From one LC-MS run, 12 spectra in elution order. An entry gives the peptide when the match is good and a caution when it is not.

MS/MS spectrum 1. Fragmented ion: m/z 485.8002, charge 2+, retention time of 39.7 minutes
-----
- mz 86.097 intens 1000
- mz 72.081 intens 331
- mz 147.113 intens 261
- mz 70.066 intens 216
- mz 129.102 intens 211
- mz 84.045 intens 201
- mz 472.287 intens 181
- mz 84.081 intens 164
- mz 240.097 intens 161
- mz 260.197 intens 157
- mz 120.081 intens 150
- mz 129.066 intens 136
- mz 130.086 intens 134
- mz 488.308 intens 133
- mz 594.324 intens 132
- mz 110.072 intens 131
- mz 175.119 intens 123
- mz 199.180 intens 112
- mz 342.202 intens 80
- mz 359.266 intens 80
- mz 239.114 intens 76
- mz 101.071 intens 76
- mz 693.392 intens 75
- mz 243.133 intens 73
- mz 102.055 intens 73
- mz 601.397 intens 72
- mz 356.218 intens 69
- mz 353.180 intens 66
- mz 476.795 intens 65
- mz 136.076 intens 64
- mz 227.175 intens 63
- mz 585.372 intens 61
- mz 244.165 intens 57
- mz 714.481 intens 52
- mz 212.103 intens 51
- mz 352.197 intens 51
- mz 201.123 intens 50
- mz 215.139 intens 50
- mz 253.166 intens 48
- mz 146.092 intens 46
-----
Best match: KLDGTPVIK (prob. 50%); alternatively none of these (prob. 50%)
Explained peaks:
-----
- mz 86.097 intens 1000 "immonium L/I"
- mz 72.081 intens 331 "immonium V"
- mz 147.113 intens 261 "y1"
- mz 70.066 intens 216 "immonium P"
- mz 129.102 intens 211 "y1-H2O"
- mz 84.045 intens 201 "?"
- mz 472.287 intens 181 "?"
- mz 84.081 intens 164 "immonium K-NH3"
- mz 240.097 intens 161 "?"
- mz 260.197 intens 157 "y2"
- mz 120.081 intens 150 "?"
- mz 129.066 intens 136 "?"
- mz 130.086 intens 134 "y1-NH3"
- mz 488.308 intens 133 "?"
- mz 594.324 intens 132 "b6-H2O"
- mz 110.072 intens 131 "?"
- mz 175.119 intens 123 "?"
- mz 199.180 intens 112 "?"
- mz 342.202 intens 80 "?"
- mz 359.266 intens 80 "y3"
- mz 239.114 intens 76 "?"
- mz 101.071 intens 76 "?"
- mz 693.392 intens 75 "b7-H2O"
- mz 243.133 intens 73 "?"
- mz 102.055 intens 73 "?"
- mz 601.397 intens 72 "?"
- mz 356.218 intens 69 "?"
- mz 353.180 intens 66 "?"
- mz 476.795 intens 65 "precursor-H2O++"
- mz 136.076 intens 64 "?"
- mz 227.175 intens 63 "?"
- mz 585.372 intens 61 "?"
- mz 244.165 intens 57 "?"
- mz 714.481 intens 52 "?"
- mz 212.103 intens 51 "?"
- mz 352.197 intens 51 "?"
- mz 201.123 intens 50 "?"
- mz 215.139 intens 50 "?"
- mz 253.166 intens 48 "?"
- mz 146.092 intens 46 "?"
-----

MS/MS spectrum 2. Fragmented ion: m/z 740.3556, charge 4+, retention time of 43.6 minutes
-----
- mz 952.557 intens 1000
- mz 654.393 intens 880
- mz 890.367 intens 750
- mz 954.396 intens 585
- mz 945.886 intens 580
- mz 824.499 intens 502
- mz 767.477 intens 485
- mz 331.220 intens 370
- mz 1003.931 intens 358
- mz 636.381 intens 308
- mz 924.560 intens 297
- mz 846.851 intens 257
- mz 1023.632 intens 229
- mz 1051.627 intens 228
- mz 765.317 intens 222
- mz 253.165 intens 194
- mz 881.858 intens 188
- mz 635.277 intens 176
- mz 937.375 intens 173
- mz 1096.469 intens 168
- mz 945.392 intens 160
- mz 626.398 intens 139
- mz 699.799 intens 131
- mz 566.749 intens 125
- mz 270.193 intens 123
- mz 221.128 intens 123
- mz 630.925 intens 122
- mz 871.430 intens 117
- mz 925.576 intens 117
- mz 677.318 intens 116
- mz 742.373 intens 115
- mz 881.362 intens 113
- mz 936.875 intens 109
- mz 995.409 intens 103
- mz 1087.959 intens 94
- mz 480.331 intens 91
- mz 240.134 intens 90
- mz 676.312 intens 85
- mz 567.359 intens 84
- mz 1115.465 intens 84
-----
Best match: IRPISSIGQVQSYMEHHC[Carbamidomethyl]SNSTDRR (prob. 99%)
Modifications: carbamidomethylation on C18
Mass error: -1.7 ppm
Share of listed intensity explained: 89%
Explained peaks:
-----
- mz 952.557 intens 1000 "b9"
- mz 654.393 intens 880 "b6"
- mz 890.367 intens 750 "y14++"
- mz 954.396 intens 585 "y15++"
- mz 945.886 intens 580 "y15-NH3++"
- mz 824.499 intens 502 "b8"
- mz 767.477 intens 485 "b7"
- mz 331.220 intens 370 "y2"
- mz 1003.931 intens 358 "y16++"
- mz 636.381 intens 308 "b6-H2O"
- mz 924.560 intens 297 "a9"
- mz 846.851 intens 257 "y13++"
- mz 1023.632 intens 229 "a10"
- mz 1051.627 intens 228 "b10"
- mz 765.317 intens 222 "y12++"
- mz 253.165 intens 194 "b2-NH3"
- mz 881.858 intens 188 "y14-NH3++"
- mz 635.277 intens 176 "y10++"
- mz 937.375 intens 173 "?"
- mz 1096.469 intens 168 "y18++"
- mz 945.392 intens 160 "y15-H2O++"
- mz 626.398 intens 139 "a6"
- mz 699.799 intens 131 "y11++"
- mz 566.749 intens 125 "y9++"
- mz 270.193 intens 123 "b2"
- mz 221.128 intens 123 "?"
- mz 630.925 intens 122 "?"
- mz 871.430 intens 117 "?"
- mz 925.576 intens 117 "?"
- mz 677.318 intens 116 "?"
- mz 742.373 intens 115 "?"
- mz 881.362 intens 113 "y14-H2O++"
- mz 936.875 intens 109 "?"
- mz 995.409 intens 103 "y16-NH3++"
- mz 1087.959 intens 94 "y18-NH3++"
- mz 480.331 intens 91 "b4"
- mz 240.134 intens 90 "?"
- mz 676.312 intens 85 "?"
- mz 567.359 intens 84 "b5"
- mz 1115.465 intens 84 "y9-NH3"
-----

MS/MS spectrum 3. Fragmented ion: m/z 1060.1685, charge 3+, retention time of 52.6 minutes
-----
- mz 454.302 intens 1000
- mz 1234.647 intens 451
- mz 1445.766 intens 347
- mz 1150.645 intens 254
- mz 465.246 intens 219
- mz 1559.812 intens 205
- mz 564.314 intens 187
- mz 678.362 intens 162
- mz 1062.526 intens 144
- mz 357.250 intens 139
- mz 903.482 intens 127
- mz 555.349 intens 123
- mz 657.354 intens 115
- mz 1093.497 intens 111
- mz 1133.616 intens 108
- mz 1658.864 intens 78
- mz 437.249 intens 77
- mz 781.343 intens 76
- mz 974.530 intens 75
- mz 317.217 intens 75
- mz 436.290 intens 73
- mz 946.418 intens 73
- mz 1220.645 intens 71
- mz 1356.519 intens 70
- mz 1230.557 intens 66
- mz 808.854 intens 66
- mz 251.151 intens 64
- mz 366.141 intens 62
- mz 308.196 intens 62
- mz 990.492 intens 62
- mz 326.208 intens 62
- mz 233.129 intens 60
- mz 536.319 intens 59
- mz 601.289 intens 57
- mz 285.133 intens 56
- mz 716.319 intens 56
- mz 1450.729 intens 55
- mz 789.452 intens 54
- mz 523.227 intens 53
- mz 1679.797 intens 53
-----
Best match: AKGTNEDMVFHGNVDNNTPYANSFTPPIK (prob. 90%)
Modifications: none
Mass error: +0.3 ppm
Share of listed intensity explained: 44%
Organism: Ovis aries
Explained peaks:
-----
- mz 454.302 intens 1000 "y4"
- mz 1234.647 intens 451 "y11"
- mz 1445.766 intens 347 "?"
- mz 1150.645 intens 254 "?"
- mz 465.246 intens 219 "?"
- mz 1559.812 intens 205 "?"
- mz 564.314 intens 187 "?"
- mz 678.362 intens 162 "?"
- mz 1062.526 intens 144 "?"
- mz 357.250 intens 139 "y3"
- mz 903.482 intens 127 "?"
- mz 555.349 intens 123 "y5"
- mz 657.354 intens 115 "?"
- mz 1093.497 intens 111 "b10"
- mz 1133.616 intens 108 "?"
- mz 1658.864 intens 78 "?"
- mz 437.249 intens 77 "?"
- mz 781.343 intens 76 "?"
- mz 974.530 intens 75 "y9"
- mz 317.217 intens 75 "?"
- mz 436.290 intens 73 "y4-H2O"
- mz 946.418 intens 73 "?"
- mz 1220.645 intens 71 "?"
- mz 1356.519 intens 70 "?"
- mz 1230.557 intens 66 "b11"
- mz 808.854 intens 66 "?"
- mz 251.151 intens 64 "?"
- mz 366.141 intens 62 "?"
- mz 308.196 intens 62 "internal PPI"
- mz 990.492 intens 62 "?"
- mz 326.208 intens 62 "?"
- mz 233.129 intens 60 "?"
- mz 536.319 intens 59 "?"
- mz 601.289 intens 57 "b6"
- mz 285.133 intens 56 "internal FH"
- mz 716.319 intens 56 "b7"
- mz 1450.729 intens 55 "?"
- mz 789.452 intens 54 "y7"
- mz 523.227 intens 53 "?"
- mz 1679.797 intens 53 "?"
-----

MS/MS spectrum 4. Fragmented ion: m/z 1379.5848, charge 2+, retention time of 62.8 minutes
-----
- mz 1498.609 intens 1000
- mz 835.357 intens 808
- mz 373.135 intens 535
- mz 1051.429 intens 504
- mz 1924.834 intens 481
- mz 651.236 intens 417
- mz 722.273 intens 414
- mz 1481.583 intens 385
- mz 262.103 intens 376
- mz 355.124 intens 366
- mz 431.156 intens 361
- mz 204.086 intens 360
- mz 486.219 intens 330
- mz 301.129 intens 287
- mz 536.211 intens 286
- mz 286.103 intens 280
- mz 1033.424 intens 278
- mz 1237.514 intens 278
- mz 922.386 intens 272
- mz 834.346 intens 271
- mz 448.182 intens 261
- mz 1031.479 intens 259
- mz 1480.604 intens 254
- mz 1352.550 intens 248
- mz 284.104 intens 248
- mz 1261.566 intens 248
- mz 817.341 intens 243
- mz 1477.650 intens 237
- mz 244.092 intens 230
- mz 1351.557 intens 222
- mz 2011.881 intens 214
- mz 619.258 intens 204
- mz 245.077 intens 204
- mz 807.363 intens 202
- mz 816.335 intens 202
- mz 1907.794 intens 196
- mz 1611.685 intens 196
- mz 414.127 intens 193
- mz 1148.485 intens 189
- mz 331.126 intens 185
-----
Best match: DSTSLDQSPTDIPGHEDDALSEWNE (prob. 90%)
Modifications: none
Mass error: +0.9 ppm
Share of listed intensity explained: 55%
Explained peaks:
-----
- mz 1498.609 intens 1000 "y13"
- mz 835.357 intens 808 "?"
- mz 373.135 intens 535 "b4-H2O"
- mz 1051.429 intens 504 "?"
- mz 1924.834 intens 481 "y17"
- mz 651.236 intens 417 "internal PGHEDD"
- mz 722.273 intens 414 "?"
- mz 1481.583 intens 385 "y13-NH3"
- mz 262.103 intens 376 "y2"
- mz 355.124 intens 366 "?"
- mz 431.156 intens 361 "y3-NH3"
- mz 204.086 intens 360 "?"
- mz 486.219 intens 330 "b5-H2O"
- mz 301.129 intens 287 "internal WN"
- mz 536.211 intens 286 "internal PGHED"
- mz 286.103 intens 280 "b3-H2O"
- mz 1033.424 intens 278 "?"
- mz 1237.514 intens 278 "?"
- mz 922.386 intens 272 "?"
- mz 834.346 intens 271 "b8"
- mz 448.182 intens 261 "y3"
- mz 1031.479 intens 259 "?"
- mz 1480.604 intens 254 "y13-H2O"
- mz 1352.550 intens 248 "?"
- mz 284.104 intens 248 "?"
- mz 1261.566 intens 248 "?"
- mz 817.341 intens 243 "?"
- mz 1477.650 intens 237 "?"
- mz 244.092 intens 230 "y2-H2O"
- mz 1351.557 intens 222 "?"
- mz 2011.881 intens 214 "?"
- mz 619.258 intens 204 "b6"
- mz 245.077 intens 204 "y2-NH3"
- mz 807.363 intens 202 "?"
- mz 816.335 intens 202 "b8-H2O"
- mz 1907.794 intens 196 "y17-NH3"
- mz 1611.685 intens 196 "y14"
- mz 414.127 intens 193 "?"
- mz 1148.485 intens 189 "?"
- mz 331.126 intens 185 "internal DQS"
-----

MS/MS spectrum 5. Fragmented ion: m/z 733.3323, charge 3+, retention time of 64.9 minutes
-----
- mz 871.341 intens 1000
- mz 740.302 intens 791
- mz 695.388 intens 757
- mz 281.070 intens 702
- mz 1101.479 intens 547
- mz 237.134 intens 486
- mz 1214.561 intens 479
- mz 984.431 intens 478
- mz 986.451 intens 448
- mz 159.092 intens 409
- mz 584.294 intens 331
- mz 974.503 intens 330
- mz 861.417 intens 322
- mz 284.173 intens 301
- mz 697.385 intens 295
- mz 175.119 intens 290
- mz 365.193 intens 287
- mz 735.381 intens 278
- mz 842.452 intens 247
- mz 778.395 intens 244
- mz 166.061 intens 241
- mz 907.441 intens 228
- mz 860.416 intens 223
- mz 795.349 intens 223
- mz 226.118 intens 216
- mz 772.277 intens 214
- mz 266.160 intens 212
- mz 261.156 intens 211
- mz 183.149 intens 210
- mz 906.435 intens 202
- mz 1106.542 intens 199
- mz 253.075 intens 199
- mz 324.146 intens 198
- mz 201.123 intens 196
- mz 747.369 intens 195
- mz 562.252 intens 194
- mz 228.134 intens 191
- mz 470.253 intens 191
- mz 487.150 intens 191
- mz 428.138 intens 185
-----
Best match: VHQMEDMILDC[Carbamidomethyl]ELNWHK (prob. 99%)
Modifications: carbamidomethylation on C11
Mass error: -0.2 ppm
Share of listed intensity explained: 48%
Explained peaks:
-----
- mz 871.341 intens 1000 "b7"
- mz 740.302 intens 791 "b6"
- mz 695.388 intens 757 "?"
- mz 281.070 intens 702 "?"
- mz 1101.479 intens 547 "y8"
- mz 237.134 intens 486 "b2"
- mz 1214.561 intens 479 "y9"
- mz 984.431 intens 478 "b8"
- mz 986.451 intens 448 "y7"
- mz 159.092 intens 409 "immonium W"
- mz 584.294 intens 331 "y4"
- mz 974.503 intens 330 "?"
- mz 861.417 intens 322 "?"
- mz 284.173 intens 301 "y2"
- mz 697.385 intens 295 "?"
- mz 175.119 intens 290 "?"
- mz 365.193 intens 287 "b3"
- mz 735.381 intens 278 "?"
- mz 842.452 intens 247 "?"
- mz 778.395 intens 244 "?"
- mz 166.061 intens 241 "?"
- mz 907.441 intens 228 "?"
- mz 860.416 intens 223 "?"
- mz 795.349 intens 223 "?"
- mz 226.118 intens 216 "?"
- mz 772.277 intens 214 "?"
- mz 266.160 intens 212 "y2-H2O"
- mz 261.156 intens 211 "?"
- mz 183.149 intens 210 "?"
- mz 906.435 intens 202 "?"
- mz 1106.542 intens 199 "?"
- mz 253.075 intens 199 "?"
- mz 324.146 intens 198 "internal WH"
- mz 201.123 intens 196 "?"
- mz 747.369 intens 195 "?"
- mz 562.252 intens 194 "?"
- mz 228.134 intens 191 "internal LN"
- mz 470.253 intens 191 "y3"
- mz 487.150 intens 191 "?"
- mz 428.138 intens 185 "?"
-----

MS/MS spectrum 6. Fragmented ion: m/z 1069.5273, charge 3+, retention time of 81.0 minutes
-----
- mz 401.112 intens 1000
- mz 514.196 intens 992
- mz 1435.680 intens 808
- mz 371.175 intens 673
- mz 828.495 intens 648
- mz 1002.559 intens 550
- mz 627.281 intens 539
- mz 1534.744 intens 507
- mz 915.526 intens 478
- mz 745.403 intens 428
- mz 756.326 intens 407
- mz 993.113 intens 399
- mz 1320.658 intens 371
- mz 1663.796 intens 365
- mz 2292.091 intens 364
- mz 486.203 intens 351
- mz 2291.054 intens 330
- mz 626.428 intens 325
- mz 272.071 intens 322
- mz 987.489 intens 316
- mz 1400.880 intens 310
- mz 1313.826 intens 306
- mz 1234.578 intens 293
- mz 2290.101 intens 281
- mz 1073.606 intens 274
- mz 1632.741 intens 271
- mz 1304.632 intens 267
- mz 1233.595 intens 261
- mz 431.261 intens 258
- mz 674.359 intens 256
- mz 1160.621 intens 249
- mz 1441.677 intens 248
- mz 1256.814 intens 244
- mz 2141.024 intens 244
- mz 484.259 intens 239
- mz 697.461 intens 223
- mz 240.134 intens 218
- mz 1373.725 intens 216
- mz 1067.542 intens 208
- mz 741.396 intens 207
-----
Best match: KEPLC[Carbamidomethyl]LPTQPSLSQWHNC[Carbamidomethyl]WVAGWGQVK (prob. 90%)
Modifications: carbamidomethylation on C5 and carbamidomethylation on C18
Mass error: +0.3 ppm
Share of listed intensity explained: 15%
Organism: Ovis aries
Explained peaks:
-----
- mz 401.112 intens 1000 "?"
- mz 514.196 intens 992 "?"
- mz 1435.680 intens 808 "?"
- mz 371.175 intens 673 "?"
- mz 828.495 intens 648 "?"
- mz 1002.559 intens 550 "?"
- mz 627.281 intens 539 "?"
- mz 1534.744 intens 507 "?"
- mz 915.526 intens 478 "?"
- mz 745.403 intens 428 "y7"
- mz 756.326 intens 407 "?"
- mz 993.113 intens 399 "?"
- mz 1320.658 intens 371 "?"
- mz 1663.796 intens 365 "?"
- mz 2292.091 intens 364 "?"
- mz 486.203 intens 351 "?"
- mz 2291.054 intens 330 "?"
- mz 626.428 intens 325 "?"
- mz 272.071 intens 322 "?"
- mz 987.489 intens 316 "?"
- mz 1400.880 intens 310 "?"
- mz 1313.826 intens 306 "?"
- mz 1234.578 intens 293 "?"
- mz 2290.101 intens 281 "?"
- mz 1073.606 intens 274 "?"
- mz 1632.741 intens 271 "?"
- mz 1304.632 intens 267 "y11"
- mz 1233.595 intens 261 "y21++"
- mz 431.261 intens 258 "y4"
- mz 674.359 intens 256 "y6"
- mz 1160.621 intens 249 "?"
- mz 1441.677 intens 248 "y12"
- mz 1256.814 intens 244 "?"
- mz 2141.024 intens 244 "?"
- mz 484.259 intens 239 "?"
- mz 697.461 intens 223 "?"
- mz 240.134 intens 218 "b2-H2O"
- mz 1373.725 intens 216 "?"
- mz 1067.542 intens 208 "b9"
- mz 741.396 intens 207 "b6"
-----

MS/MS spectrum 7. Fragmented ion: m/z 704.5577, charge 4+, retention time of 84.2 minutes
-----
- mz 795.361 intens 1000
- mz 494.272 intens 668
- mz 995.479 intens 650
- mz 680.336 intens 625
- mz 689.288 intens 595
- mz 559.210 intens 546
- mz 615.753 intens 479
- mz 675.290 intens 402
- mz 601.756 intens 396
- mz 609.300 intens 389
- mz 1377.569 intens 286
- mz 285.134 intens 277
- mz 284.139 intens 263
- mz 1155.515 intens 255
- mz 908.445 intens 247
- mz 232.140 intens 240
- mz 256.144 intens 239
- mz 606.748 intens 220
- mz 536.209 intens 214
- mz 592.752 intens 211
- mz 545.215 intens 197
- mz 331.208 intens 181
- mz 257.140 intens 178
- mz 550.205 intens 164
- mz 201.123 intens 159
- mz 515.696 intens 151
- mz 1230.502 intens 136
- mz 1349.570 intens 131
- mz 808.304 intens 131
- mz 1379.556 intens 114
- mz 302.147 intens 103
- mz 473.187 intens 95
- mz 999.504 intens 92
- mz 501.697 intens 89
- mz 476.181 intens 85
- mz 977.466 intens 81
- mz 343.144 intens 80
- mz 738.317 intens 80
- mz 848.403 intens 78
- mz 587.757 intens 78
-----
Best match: unassigned

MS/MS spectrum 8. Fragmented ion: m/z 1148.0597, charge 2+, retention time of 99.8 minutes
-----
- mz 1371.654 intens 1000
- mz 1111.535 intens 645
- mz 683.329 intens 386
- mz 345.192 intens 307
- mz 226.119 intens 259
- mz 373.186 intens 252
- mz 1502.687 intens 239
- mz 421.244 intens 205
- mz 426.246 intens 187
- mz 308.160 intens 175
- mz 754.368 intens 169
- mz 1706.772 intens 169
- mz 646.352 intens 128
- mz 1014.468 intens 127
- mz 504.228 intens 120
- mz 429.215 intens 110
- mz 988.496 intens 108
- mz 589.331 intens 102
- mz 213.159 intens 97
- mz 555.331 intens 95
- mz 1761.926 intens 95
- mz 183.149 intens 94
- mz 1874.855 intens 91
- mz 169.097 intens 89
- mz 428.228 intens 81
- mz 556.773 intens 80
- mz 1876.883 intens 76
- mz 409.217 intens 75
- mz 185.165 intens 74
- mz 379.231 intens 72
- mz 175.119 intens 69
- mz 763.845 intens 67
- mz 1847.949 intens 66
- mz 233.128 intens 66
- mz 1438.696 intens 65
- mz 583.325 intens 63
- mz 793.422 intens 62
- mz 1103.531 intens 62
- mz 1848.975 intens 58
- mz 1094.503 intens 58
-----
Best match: [Gln->pyro-Glu]-QVPLPAGFMPYPPYAPC[Carbamidomethyl]PPGR (prob. 99%)
Modifications: cyclisation to pyroglutamate on the N-terminus and carbamidomethylation on C17
Mass error: +1.4 ppm
Share of listed intensity explained: 76%
Explained peaks:
-----
- mz 1371.654 intens 1000 "y12"
- mz 1111.535 intens 645 "y10"
- mz 683.329 intens 386 "y6"
- mz 345.192 intens 307 "?"
- mz 226.119 intens 259 "internal PAG"
- mz 373.186 intens 252 "internal PAGF"
- mz 1502.687 intens 239 "y13"
- mz 421.244 intens 205 "b4"
- mz 426.246 intens 187 "y4"
- mz 308.160 intens 175 "b3"
- mz 754.368 intens 169 "y7"
- mz 1706.772 intens 169 "y15"
- mz 646.352 intens 128 "b7"
- mz 1014.468 intens 127 "y9"
- mz 504.228 intens 120 "internal PAGFM"
- mz 429.215 intens 110 "internal PPYA"
- mz 988.496 intens 108 "?"
- mz 589.331 intens 102 "b6"
- mz 213.159 intens 97 "?"
- mz 555.331 intens 95 "?"
- mz 1761.926 intens 95 "?"
- mz 183.149 intens 94 "?"
- mz 1874.855 intens 91 "y17"
- mz 169.097 intens 89 "internal PA"
- mz 428.228 intens 81 "?"
- mz 556.773 intens 80 "?"
- mz 1876.883 intens 76 "?"
- mz 409.217 intens 75 "y4-NH3"
- mz 185.165 intens 74 "?"
- mz 379.231 intens 72 "internal PLPA"
- mz 175.119 intens 69 "y1"
- mz 763.845 intens 67 "?"
- mz 1847.949 intens 66 "?"
- mz 233.128 intens 66 "?"
- mz 1438.696 intens 65 "?"
- mz 583.325 intens 63 "internal PLPAGF"
- mz 793.422 intens 62 "b8"
- mz 1103.531 intens 62 "?"
- mz 1848.975 intens 58 "?"
- mz 1094.503 intens 58 "y10-NH3"
-----

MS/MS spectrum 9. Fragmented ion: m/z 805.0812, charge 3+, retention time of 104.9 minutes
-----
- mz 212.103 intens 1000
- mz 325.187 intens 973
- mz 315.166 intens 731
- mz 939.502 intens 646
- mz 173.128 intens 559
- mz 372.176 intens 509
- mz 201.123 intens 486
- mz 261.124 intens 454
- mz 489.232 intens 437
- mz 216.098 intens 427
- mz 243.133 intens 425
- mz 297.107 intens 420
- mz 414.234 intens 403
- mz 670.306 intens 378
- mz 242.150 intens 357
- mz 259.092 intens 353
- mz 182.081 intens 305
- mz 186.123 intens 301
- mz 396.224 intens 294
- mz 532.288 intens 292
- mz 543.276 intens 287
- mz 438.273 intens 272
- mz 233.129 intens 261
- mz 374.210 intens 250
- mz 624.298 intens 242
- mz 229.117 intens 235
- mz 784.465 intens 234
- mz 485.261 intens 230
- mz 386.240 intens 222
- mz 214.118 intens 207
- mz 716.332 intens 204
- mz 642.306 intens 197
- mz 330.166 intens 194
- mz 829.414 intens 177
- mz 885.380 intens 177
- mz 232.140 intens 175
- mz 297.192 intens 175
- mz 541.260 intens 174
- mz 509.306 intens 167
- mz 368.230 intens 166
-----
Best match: SLNVEPDGTGLTC[Carbamidomethyl]TLAPNILSQL (prob. 60%); alternatively none of these (prob. 40%)
Explained peaks:
-----
- mz 212.103 intens 1000 "?"
- mz 325.187 intens 973 "internal PNI"
- mz 315.166 intens 731 "b3"
- mz 939.502 intens 646 "?"
- mz 173.128 intens 559 "a2"
- mz 372.176 intens 509 "?"
- mz 201.123 intens 486 "b2"
- mz 261.124 intens 454 "?"
- mz 489.232 intens 437 "?"
- mz 216.098 intens 427 "internal GTG"
- mz 243.133 intens 425 "y2-NH3"
- mz 297.107 intens 420 "?"
- mz 414.234 intens 403 "b4"
- mz 670.306 intens 378 "?"
- mz 242.150 intens 357 "y2-H2O"
- mz 259.092 intens 353 "?"
- mz 182.081 intens 305 "?"
- mz 186.123 intens 301 "?"
- mz 396.224 intens 294 "b4-H2O"
- mz 532.288 intens 292 "?"
- mz 543.276 intens 287 "b5"
- mz 438.273 intens 272 "internal PNIL"
- mz 233.129 intens 261 "?"
- mz 374.210 intens 250 "?"
- mz 624.298 intens 242 "?"
- mz 229.117 intens 235 "?"
- mz 784.465 intens 234 "?"
- mz 485.261 intens 230 "?"
- mz 386.240 intens 222 "a4"
- mz 214.118 intens 207 "?"
- mz 716.332 intens 204 "?"
- mz 642.306 intens 197 "?"
- mz 330.166 intens 194 "y3-NH3"
- mz 829.414 intens 177 "?"
- mz 885.380 intens 177 "?"
- mz 232.140 intens 175 "?"
- mz 297.192 intens 175 "?"
- mz 541.260 intens 174 "internal PDGTGL"
- mz 509.306 intens 167 "?"
- mz 368.230 intens 166 "?"
-----

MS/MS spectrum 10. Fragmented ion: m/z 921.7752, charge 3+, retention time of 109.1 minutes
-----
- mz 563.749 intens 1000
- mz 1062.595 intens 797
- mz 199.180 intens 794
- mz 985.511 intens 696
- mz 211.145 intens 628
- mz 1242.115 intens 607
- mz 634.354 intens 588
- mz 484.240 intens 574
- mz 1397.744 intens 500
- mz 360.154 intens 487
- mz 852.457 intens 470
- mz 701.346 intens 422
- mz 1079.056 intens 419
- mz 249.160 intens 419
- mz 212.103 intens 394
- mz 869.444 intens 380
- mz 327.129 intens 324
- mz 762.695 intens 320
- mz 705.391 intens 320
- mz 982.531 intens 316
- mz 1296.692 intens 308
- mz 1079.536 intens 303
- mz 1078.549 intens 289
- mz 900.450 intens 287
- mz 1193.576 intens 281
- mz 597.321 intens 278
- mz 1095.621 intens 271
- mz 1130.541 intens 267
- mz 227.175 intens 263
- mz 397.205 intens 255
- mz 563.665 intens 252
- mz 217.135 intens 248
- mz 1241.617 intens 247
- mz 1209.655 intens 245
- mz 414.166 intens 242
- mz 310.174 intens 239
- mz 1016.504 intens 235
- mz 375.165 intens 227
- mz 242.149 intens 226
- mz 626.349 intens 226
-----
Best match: none found

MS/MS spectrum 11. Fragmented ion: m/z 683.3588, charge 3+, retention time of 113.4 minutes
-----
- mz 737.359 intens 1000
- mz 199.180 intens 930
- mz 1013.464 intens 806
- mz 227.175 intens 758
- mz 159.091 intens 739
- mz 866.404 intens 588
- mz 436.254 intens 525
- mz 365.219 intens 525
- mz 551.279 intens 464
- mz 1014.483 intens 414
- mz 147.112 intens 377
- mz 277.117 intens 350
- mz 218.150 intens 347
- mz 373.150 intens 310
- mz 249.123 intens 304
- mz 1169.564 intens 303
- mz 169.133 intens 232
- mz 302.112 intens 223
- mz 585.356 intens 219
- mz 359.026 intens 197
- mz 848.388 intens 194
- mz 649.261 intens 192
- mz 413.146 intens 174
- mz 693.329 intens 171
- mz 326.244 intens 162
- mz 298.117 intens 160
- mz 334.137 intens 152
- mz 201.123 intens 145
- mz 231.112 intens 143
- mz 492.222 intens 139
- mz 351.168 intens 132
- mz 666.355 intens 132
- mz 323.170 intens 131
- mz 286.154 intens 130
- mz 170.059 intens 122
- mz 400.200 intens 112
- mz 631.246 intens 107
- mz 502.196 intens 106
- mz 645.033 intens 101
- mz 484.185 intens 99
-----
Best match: LIVWNGPVGVFEWDAFAK (prob. 99%)
Modifications: none
Mass error: -1.1 ppm
Share of listed intensity explained: 78%
Explained peaks:
-----
- mz 737.359 intens 1000 "y6"
- mz 199.180 intens 930 "a2"
- mz 1013.464 intens 806 "y8"
- mz 227.175 intens 758 "b2"
- mz 159.091 intens 739 "immonium W"
- mz 866.404 intens 588 "y7"
- mz 436.254 intens 525 "y4"
- mz 365.219 intens 525 "y3"
- mz 551.279 intens 464 "y5"
- mz 1014.483 intens 414 "?"
- mz 147.112 intens 377 "y1"
- mz 277.117 intens 350 "internal FE"
- mz 218.150 intens 347 "y2"
- mz 373.150 intens 310 "internal WDA"
- mz 249.123 intens 304 "internal FE-CO"
- mz 1169.564 intens 303 "y10"
- mz 169.133 intens 232 "?"
- mz 302.112 intens 223 "internal WD"
- mz 585.356 intens 219 "?"
- mz 359.026 intens 197 "?"
- mz 848.388 intens 194 "y7-H2O"
- mz 649.261 intens 192 "?"
- mz 413.146 intens 174 "?"
- mz 693.329 intens 171 "?"
- mz 326.244 intens 162 "b3"
- mz 298.117 intens 160 "?"
- mz 334.137 intens 152 "internal DAF"
- mz 201.123 intens 145 "y2-NH3"
- mz 231.112 intens 143 "?"
- mz 492.222 intens 139 "?"
- mz 351.168 intens 132 "?"
- mz 666.355 intens 132 "b6-NH3"
- mz 323.170 intens 131 "?"
- mz 286.154 intens 130 "internal VW"
- mz 170.059 intens 122 "?"
- mz 400.200 intens 112 "internal VWN"
- mz 631.246 intens 107 "?"
- mz 502.196 intens 106 "internal EWDA"
- mz 645.033 intens 101 "?"
- mz 484.185 intens 99 "?"
-----

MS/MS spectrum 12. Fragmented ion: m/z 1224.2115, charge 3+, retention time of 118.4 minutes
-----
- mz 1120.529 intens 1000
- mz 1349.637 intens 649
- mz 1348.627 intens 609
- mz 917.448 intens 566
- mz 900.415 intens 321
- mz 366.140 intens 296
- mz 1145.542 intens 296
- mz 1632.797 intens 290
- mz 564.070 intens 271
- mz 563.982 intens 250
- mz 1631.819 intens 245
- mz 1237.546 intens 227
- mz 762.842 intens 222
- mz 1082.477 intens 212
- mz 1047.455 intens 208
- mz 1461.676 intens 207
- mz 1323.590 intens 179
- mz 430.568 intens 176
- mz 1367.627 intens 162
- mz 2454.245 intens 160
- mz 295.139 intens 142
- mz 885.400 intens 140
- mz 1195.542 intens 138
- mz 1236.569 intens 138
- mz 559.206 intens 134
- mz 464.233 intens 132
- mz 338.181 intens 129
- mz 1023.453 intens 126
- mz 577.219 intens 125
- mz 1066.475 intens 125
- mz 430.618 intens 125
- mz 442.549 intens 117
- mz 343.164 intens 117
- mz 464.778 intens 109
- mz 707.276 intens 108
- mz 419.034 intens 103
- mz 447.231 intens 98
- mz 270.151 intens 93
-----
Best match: none found

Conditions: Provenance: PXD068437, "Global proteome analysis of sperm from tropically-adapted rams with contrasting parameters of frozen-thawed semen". Source species: Ovis aries. Sample details: strain: hair sheep. The proteins underwent trypsin digestion. The instrument in this experiment was Q Exactive Plus.